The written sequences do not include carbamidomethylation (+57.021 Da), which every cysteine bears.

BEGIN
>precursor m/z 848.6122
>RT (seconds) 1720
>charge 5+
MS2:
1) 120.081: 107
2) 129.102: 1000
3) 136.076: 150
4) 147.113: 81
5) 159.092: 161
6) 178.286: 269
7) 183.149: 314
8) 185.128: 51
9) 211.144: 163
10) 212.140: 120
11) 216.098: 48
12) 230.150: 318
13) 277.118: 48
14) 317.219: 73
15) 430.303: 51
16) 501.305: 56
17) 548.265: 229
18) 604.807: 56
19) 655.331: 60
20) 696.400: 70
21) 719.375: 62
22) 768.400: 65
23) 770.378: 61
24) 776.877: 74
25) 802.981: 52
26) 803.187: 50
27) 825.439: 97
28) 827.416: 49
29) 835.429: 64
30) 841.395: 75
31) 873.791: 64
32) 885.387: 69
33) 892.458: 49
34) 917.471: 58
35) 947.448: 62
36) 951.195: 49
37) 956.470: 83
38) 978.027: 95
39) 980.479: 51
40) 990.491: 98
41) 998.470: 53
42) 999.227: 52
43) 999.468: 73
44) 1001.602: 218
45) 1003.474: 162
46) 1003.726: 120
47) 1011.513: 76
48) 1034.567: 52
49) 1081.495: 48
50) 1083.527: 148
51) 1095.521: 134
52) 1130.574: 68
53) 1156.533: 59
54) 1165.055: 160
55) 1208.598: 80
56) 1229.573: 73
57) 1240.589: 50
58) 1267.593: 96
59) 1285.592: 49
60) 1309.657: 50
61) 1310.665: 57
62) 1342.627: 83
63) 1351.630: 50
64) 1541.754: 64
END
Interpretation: TKPIWTRNPDDITNEEYGEFYKSLTNDWEEHLAVK
Probability: 0.90
Chemical formula: C191H280N48O62 | Precursor error: +0.3 ppm | Explained intensity: 47% | Species: Mus musculus | Residues the ladder does not order: T1-K2, P3-N8, P9-I12, T13-E15, G18-E19, F20-Y21, S23-T25, N26-D27, E30-H31, A33-V34
Peaks accounted for:
m/z 147.113: y1 +K
m/z 317.219: y3 +AV
m/z 430.303: y4 +L
m/z 696.400: y6 +EH
m/z 825.439: y7 +E
m/z 1011.513: y8 +W
m/z 1240.589: y10 +ND
m/z 1541.754: y13 +SLT
m/z 835.429: y14++ +K
m/z 990.491: y16++ +FY
m/z 1083.527: y18++ +GE
m/z 1165.055: y19++ +Y
m/z 1229.573: y20++ +E
m/z 1081.495: y27+++
m/z 230.150: b2 +TK
m/z 719.375: b12++
m/z 1285.592: b21++
m/z 129.102: y1-H2O
m/z 1156.533: y19-NH3++
m/z 212.140: b2-H2O
m/z 947.448: b16-NH3++
m/z 120.081: imm F
m/z 136.076: imm Y
m/z 159.092: imm W

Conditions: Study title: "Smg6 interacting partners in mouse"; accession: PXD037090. Organism(s): Mus musculus. Experimental condition: material: chromatoid body from testis; genotype: control (Smg6 floxed, Ngn3-Cre negative); extract: DDX4 immunoprecipitation (chromatoid body isolation). The peptides result from digestion with trypsin. Setup: LTQ Orbitrap Elite, HCD.